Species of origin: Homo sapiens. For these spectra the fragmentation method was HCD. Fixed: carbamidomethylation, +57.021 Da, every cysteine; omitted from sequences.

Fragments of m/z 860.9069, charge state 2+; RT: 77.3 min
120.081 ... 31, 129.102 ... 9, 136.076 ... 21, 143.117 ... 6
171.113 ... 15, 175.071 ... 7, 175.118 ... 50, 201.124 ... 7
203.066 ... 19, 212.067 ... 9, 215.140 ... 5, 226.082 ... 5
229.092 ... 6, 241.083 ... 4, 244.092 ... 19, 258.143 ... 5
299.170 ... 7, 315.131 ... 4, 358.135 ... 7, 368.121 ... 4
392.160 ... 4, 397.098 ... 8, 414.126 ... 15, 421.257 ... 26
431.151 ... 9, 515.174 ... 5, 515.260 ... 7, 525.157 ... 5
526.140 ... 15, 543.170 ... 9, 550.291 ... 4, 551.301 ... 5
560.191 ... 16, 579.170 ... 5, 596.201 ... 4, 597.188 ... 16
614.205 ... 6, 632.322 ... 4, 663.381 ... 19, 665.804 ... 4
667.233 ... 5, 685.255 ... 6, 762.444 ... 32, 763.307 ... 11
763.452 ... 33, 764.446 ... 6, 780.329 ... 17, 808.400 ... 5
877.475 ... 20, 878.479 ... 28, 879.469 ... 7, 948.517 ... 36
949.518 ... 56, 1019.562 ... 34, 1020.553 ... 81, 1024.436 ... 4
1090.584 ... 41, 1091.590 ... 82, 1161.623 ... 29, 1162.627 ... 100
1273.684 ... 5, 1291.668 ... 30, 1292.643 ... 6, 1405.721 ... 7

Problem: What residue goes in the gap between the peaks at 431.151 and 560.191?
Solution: That is a gap of 129.040, so it matches glutamate (E) (residue mass 129.043).

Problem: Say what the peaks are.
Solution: 175.118 [y1 +R]; 421.257 [y3 +FV]; 550.291 [y4 +E]; 663.381 [y5 +L]; 762.444 [y6 +V]; 877.475 [y7 +D]; 948.517 [y8 +A]; 1019.562 [y9 +A]; 1090.584 [y10 +A]; 1161.623 [y11 +A]; 203.066 [b2 +SD]; 431.151 [b4 +NN]; 560.191 [b5 +E]; 414.126 [b4-NH3]; 543.170 [b5-NH3]; 614.205 [b6-NH3]; 175.071 [a2]; 315.131 [int NEA]; 358.135 [int NNE]; 120.081 [immonium F]

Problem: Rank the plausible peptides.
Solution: SDNNEAAAADVLEFVR - 0.99

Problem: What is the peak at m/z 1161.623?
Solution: m/z 1161.623, ion y11, the last 11 residues (AAAADVLEFVR), charge 1+.